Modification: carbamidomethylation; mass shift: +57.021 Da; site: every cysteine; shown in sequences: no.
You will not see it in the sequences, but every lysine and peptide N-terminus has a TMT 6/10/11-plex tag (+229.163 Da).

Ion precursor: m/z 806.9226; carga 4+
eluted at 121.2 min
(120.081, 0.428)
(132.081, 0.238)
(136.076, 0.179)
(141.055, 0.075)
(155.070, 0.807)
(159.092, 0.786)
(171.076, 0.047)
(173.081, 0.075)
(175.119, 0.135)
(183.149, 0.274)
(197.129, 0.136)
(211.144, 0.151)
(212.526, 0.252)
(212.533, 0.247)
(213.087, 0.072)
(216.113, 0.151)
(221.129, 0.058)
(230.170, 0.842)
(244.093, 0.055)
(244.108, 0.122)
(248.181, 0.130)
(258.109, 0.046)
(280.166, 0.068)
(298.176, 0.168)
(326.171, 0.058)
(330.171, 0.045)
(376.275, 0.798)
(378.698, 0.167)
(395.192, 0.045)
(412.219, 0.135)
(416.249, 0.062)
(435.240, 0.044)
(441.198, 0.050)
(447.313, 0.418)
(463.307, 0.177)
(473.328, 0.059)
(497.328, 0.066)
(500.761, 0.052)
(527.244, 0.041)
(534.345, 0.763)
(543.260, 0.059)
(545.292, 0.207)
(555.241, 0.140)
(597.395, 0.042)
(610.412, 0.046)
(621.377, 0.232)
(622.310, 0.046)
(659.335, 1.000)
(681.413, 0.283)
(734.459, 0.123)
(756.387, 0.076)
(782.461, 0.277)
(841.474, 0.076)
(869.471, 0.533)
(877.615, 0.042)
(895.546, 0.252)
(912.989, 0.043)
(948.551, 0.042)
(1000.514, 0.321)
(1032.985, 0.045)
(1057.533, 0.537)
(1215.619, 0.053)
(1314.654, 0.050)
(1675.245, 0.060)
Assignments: 376.275 is y1; 447.313 is y2; 534.345 is y3; 681.413 is y4; 782.461 is y5; 895.546 is y6; 416.249 is b1; 545.292 is b2; 659.335 is b3; 756.387 is b4; 869.471 is b5; 1000.514 is b6; 1057.533 is b7; 1314.654 is b9; 841.474 is a5; 183.149 is internal PL-CO; 211.144 is internal PL; 213.087 is internal DP; 216.113 is internal GW-CO; 244.093 is internal EN; 244.108 is internal GW; 280.166 is internal PLS-H2O; 298.176 is internal PLS; 326.171 is internal DPL; 412.219 is internal PLSN; 543.260 is internal PLSNM; 120.081 is Imm-F; 159.092 is Imm-W; 230.170 is whole tag
Assignment: WENPLMGWASTADPLSNMVLTFSAK (prob. 0.99)
Calculated mass: 3223.6452 Da | Mass error: +5.0 ppm | Share of listed intensity explained: 69% | Cleavages seen: 14 of 24 | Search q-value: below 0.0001 | Taxon: Mus musculus

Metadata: Taxonomy: Mus musculus. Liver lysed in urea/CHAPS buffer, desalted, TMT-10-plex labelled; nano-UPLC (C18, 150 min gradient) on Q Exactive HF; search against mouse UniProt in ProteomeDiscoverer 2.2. The sample: material: liver. Peptides were generated by digestion with trypsin. Instrument for these spectra: Q Exactive HF.